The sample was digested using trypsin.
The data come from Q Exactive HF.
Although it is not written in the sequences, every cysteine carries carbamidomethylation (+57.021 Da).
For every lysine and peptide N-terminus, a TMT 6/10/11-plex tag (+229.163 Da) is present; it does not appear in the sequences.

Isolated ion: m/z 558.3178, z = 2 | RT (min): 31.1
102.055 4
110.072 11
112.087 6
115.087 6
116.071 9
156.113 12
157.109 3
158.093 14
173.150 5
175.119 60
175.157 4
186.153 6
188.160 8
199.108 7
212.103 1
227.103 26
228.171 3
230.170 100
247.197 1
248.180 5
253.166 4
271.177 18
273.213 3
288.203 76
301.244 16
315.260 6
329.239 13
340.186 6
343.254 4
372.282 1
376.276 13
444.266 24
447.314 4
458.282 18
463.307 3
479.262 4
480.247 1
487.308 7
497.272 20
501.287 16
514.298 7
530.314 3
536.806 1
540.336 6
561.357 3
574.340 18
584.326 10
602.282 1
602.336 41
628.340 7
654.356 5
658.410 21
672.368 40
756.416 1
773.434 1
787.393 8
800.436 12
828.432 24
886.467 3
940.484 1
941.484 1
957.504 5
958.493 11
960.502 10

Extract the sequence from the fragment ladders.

Precursor: m/z 558.3178; charge: 2+; neutral mass: 1114.621 Da.

From the C-terminus, the y series, with water plus one proton (19.018) as its origin:
y1 175.119: +156.101 = R
y2 288.203: +113.084 = L/I
y4 514.298: +226.095 = possibly E + P
y6 672.368: +158.070 = possibly A + S, or G + T
y7 787.393: +115.025 = D
The gap from the last y ion to the whole peptide (MH+) is 328.24, which corresponds to V with the terminal +229.16

b series read N-terminus first; origin at a proton (1.007):
b1 329.239: +328.232 = V with the terminal +229.16
b2 444.266: +115.027 = D
b3 501.287: +57.021 = G
b4 602.336: +101.049 = T
b6 828.432: +226.096 = possibly E + P
Step from the last b ion to MH+ less water: 269.19 = possibly L/I + R

These steps get as far as VDGT{226.096}LR, leaving the gaps open. L stands for leucine or isoleucine, which have the same mass.

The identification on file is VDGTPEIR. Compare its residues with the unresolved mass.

226.096 = PE (calculated 226.095)
The whole peptide comes to 1114.619 Da, against 1114.621 measured.

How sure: 99%
Peaks accounted for: 102.055 (imm. E); 112.087 (imm. R-NH3); 157.109 (y1-H2O); 158.093 (y1-NH3); 175.119 (y1); 199.108 (int(TP)); 227.103 (int(PE)); 230.170 (cleaved tag); 271.177 (y2-NH3); 288.203 (y2); 301.244 (a1); 329.239 (b1); 340.186 (int(PEI)); 444.266 (b2); 497.272 (y4-NH3); 501.287 (b3); 514.298 (y4); 574.340 (a4); 584.326 (b4-H2O); 602.336 (b4); 654.356 (y6-H2O); 672.368 (y6); 787.393 (y7); 800.436 (a6); 828.432 (b6)